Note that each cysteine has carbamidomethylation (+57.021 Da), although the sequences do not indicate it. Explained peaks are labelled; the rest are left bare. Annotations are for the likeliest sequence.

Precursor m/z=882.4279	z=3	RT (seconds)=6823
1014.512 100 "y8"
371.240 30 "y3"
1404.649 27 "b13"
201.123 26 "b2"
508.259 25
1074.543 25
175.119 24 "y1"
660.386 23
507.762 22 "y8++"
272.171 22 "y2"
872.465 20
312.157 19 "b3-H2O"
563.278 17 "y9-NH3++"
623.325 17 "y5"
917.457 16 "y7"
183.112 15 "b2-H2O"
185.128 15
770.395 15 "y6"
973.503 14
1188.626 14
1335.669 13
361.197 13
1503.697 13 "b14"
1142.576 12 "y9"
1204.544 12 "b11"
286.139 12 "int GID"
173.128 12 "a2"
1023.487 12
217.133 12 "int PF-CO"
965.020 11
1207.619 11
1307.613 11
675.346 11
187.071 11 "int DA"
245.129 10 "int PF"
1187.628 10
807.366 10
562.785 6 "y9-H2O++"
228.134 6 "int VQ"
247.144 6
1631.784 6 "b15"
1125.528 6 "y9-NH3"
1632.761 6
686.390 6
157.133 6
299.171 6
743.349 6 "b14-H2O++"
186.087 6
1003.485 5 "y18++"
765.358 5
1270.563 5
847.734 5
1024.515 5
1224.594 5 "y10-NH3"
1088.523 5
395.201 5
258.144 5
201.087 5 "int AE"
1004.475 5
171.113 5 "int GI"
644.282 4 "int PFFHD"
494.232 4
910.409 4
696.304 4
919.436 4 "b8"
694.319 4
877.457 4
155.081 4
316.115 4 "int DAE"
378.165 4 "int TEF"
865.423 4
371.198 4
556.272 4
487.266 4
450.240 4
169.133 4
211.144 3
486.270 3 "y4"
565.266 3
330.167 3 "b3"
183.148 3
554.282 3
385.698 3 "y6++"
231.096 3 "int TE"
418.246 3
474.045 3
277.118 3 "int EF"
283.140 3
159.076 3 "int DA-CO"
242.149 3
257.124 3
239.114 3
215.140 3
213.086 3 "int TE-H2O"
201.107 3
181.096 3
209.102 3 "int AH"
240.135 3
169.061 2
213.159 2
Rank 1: VTEFYAAHGIDAEVQPFFHDVPR
Certainty: almost certain
Modifications: none
Theoretical neutral mass: 2644.2710 Da
Explained intensity: 57%
Bond coverage: 15 of 22
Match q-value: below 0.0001
Protein: UDP-N-acetylglucosamine--N-acetylmuramyl-(pentapeptide) pyrophosphoryl-undecaprenol N-acetylglucosamine transferase (murG, Q5LU63)
Organism: Ruegeria pomeroyi
Neutral mass: 2644.262 Da
Order not shown by the fragments: V1-T2, F4-Y5, A6-H8, G9-D11, A12-E13

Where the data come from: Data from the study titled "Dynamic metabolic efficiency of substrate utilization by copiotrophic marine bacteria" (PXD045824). Species listed for the study: Alteromonas macleodii and Ruegeria pomeroyi DSS-3. Experimental condition: strain: DSS-3; material: cells; medium: acetate. Cleavage enzyme: trypsin. Instrument | Orbitrap Fusion.